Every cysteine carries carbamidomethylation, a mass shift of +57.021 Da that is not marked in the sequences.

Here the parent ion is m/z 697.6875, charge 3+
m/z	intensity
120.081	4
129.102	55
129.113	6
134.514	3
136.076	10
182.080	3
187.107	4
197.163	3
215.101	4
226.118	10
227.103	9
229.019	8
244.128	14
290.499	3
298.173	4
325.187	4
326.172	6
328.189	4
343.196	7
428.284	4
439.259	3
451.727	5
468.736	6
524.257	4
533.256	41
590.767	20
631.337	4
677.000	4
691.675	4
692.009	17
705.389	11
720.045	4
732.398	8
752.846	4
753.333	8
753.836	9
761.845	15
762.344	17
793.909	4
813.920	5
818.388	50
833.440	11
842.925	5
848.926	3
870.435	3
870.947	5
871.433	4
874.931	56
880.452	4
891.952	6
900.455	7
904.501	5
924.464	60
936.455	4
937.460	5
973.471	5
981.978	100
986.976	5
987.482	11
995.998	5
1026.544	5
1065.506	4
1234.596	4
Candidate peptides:
- KDVLLQVDDERRNAEQY (prob. 99%)
Mods: none
Elemental formula: C88H143N27O32
Theoretical neutral mass: 2090.0392 Da
Share of listed intensity explained: 69%
Backbone bonds with an ion: 9 of 16
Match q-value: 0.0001
Protein: Myosin-9 (MYH9, P35579)
Position in protein: 1845-1861
Taxon: Homo sapiens
Stretches of unproven order: Q6-D8, R11-Q16
Fragment annotation:
981.978: y16++
924.464: y15++
874.931: y14++
818.388: y13++
533.256: y8++
590.767: y9++
762.344: y6-H2O
692.009: parent-NH3+++
761.845: y12++
244.128: b2
136.076: imm. Y
226.118: b2-H2O
227.103: b2-NH3
753.836: y12-NH3++ isotope
753.333: y12-NH3++
343.196: b3
468.736: y7++
326.172: b3-NH3
129.113: imm. R
973.471: y16-NH3++
1026.544: b9
325.187: b3-H2O
752.846: y12-H2O++
936.455: y7
1065.506: y8
187.107: DV-CO internal
691.675: parent-H2O+++
215.101: DV internal
182.080: y1

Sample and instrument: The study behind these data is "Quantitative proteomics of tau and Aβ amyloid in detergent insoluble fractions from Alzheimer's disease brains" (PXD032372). Origin (species): Homo sapiens. Recorded for this sample: material: frontal cortex; clinical group: Alzheimer's disease. Proteins were cut into peptides with Lys-N. MS2 spectra: HCD, acquired on Orbitrap Eclipse.